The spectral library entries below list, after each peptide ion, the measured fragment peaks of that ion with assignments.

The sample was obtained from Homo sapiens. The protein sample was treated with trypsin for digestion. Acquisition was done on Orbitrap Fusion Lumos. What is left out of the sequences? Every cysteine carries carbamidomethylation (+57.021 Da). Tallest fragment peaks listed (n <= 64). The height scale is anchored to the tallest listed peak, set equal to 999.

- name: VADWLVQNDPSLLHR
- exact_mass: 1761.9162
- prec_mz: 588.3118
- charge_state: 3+
peak_mz | Relative | Ion
:--- | :--- | :---
143.117 | 309 | a2
145.097 | 81 | 
159.091 | 207 | immonium W
171.112 | 190 | b2
173.092 | 74 | 
175.119 | 306 | y1
178.220 | 102 | 
185.164 | 103 | 
187.144 | 501 | 
212.103 | 109 | 
215.139 | 127 | 
228.134 | 114 | 
237.136 | 76 | 
274.118 | 161 | 
286.141 | 158 | b3
302.114 | 301 | 
312.177 | 123 | y2
356.160 | 70 | 
361.719 | 144 | y6 2+
373.151 | 136 | internal-ADW
400.161 | 398 | 
401.288 | 171 | 
415.197 | 160 | internal-DWL
425.260 | 129 | y3
433.739 | 126 | 
442.253 | 357 | 
444.223 | 80 | a4
471.234 | 141 | 
472.219 | 72 | b4
486.233 | 82 | internal-ADWL
492.771 | 63 | 
499.231 | 438 | 
500.355 | 215 | 
519.292 | 63 | 
531.278 | 149 | y9-H2O 2+
538.345 | 74 | y4
540.778 | 62 | 
570.292 | 78 | 
585.300 | 98 | b5
625.380 | 127 | y5
672.403 | 403 | 
681.339 | 82 | 
709.369 | 78 | 
713.396 | 74 | 
720.298 | 65 | 
722.430 | 999 | y6
737.339 | 99 | 
769.410 | 66 | 
780.403 | 169 | 
782.385 | 95 | 
786.445 | 514 | 
797.405 | 67 | 
837.461 | 178 | y7
866.469 | 85 | 
881.459 | 98 | 
883.499 | 804 | 
911.533 | 137 | 
951.501 | 270 | y8
961.501 | 457 | 
1004.433 | 72 | 
1062.526 | 121 | y9-NH3
1079.559 | 314 | y9
1178.624 | 197 | y10
1291.706 | 76 | y11
Confidence in the match: confident